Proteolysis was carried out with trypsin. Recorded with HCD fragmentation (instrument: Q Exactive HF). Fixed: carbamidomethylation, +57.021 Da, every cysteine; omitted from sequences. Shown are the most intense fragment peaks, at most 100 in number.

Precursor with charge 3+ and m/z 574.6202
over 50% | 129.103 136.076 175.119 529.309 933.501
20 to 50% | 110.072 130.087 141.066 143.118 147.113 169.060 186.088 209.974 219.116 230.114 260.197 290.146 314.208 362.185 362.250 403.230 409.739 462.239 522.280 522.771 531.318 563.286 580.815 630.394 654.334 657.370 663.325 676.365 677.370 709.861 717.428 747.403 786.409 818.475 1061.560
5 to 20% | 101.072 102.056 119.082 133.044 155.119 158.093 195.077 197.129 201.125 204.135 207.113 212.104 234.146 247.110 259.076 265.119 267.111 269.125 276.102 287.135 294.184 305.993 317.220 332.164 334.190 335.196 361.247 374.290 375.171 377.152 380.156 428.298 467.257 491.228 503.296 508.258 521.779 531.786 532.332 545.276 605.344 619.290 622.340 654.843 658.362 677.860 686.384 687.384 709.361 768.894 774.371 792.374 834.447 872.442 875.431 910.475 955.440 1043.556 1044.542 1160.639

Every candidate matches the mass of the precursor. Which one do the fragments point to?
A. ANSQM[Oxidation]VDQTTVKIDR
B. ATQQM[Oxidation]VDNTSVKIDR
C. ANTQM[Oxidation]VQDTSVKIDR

Answer: C
b and y ion matches: 8 for A, 9 for B and 18 for C.

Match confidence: confident, 99%
Matched peaks:
- 101.072: imm Q
- 158.093: a2
- 169.060: b2-NH3
- 175.119: y1
- 186.088: b2
- 269.125: b3-H2O
- 287.135: b3
- 290.146: y2
- 375.171: int QM[Oxidation]V
- 377.152: int TQM[Oxidation]
- 403.230: y3
- 409.739: y7++
- 467.257: y8++
- 522.280: y9-H2O++
- 522.771: y9-NH3++
- 531.318: y4
- 580.815: y10++
- 622.340: y11-CH4SO++
- 630.394: y5
- 654.334: y11++
- 709.361: y12-H2O++
- 709.861: y12-NH3++
- 717.428: y6
- 768.894: y13++
- 774.371: b14++
- 818.475: y7
- 933.501: y8
- 1043.556: y9-H2O
- 1044.542: y9-NH3
- 1061.560: y9
- 1160.639: y10